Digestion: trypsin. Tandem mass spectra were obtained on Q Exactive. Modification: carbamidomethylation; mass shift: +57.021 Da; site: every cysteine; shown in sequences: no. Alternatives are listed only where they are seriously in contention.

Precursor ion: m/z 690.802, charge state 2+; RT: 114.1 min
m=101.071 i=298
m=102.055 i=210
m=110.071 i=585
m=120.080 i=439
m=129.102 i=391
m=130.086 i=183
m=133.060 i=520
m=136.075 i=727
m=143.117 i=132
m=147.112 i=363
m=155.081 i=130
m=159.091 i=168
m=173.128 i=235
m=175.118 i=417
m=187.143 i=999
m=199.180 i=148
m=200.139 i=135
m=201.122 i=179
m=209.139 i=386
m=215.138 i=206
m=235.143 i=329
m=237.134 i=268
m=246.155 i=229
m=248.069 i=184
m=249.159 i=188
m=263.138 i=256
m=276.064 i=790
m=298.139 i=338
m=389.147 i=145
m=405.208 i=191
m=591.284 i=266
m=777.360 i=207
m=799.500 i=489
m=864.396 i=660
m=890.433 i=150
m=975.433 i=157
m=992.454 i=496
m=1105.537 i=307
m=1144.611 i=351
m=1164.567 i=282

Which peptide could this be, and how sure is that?
DCLQSWWTER (99%)

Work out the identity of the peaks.
* 101.071 = immonium Q
* 102.055 = immonium E
* 159.091 = immonium W
* 175.118 = y1
* 248.069 = a2
* 276.064 = b2
* 389.147 = b3
* 405.208 = y3
* 591.284 = y4
* 777.360 = y5
* 864.396 = y6
* 975.433 = y7-NH3
* 992.454 = y7
* 1105.537 = y8

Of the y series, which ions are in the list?
y1, y3, y4, y5, y6, y7 and y8.

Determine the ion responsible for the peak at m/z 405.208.
mz=405.208; ion=y3; description=the last 3 residues (TER), charge 1+

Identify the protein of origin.
Tripartite motif containing 35-12 (A0A671XAA2), residues 33 to 42 (not unique: other genes encoding it, 12).

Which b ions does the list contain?
b2 and b3.